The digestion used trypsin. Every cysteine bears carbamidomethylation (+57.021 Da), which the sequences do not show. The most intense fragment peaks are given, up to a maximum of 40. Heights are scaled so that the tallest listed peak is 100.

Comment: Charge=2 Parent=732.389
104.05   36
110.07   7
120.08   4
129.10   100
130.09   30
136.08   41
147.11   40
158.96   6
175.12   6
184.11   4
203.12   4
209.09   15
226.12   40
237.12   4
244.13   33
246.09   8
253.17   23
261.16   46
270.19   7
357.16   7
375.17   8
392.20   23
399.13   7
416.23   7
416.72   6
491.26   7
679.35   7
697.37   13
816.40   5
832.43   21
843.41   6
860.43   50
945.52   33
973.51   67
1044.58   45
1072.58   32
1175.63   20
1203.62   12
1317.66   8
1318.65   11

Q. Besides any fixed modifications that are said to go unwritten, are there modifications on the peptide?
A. No modifications to list.

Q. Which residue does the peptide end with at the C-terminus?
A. K = lysine.

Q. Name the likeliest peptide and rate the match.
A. IRYYTYLVMNK
How sure: high

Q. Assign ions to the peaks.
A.
y1	147.11
y2	261.16
y3	392.20
y4	491.26
b2	270.19
b5	697.37
b6	860.43
b7	973.51
b8	1072.58
b9	1203.62
b10	1317.66
y1-H2O	129.10
y1-NH3	130.09
y2-NH3	244.13
y3-NH3	375.17
b2-NH3	253.17
b3-NH3	416.23
b5-H2O	679.35
b6-NH3	843.41
a6	832.43
a7	945.52
a8	1044.58
a9	1175.63
int. MN	246.09
imm M	104.05
imm Y	136.08

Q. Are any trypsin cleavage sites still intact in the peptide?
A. Number missed: 1, directly after R2.

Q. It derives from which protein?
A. Complement C3 (C3, P01026), residues 486 to 496.

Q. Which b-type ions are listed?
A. b2, b5, b6, b7, b8, b9 and b10.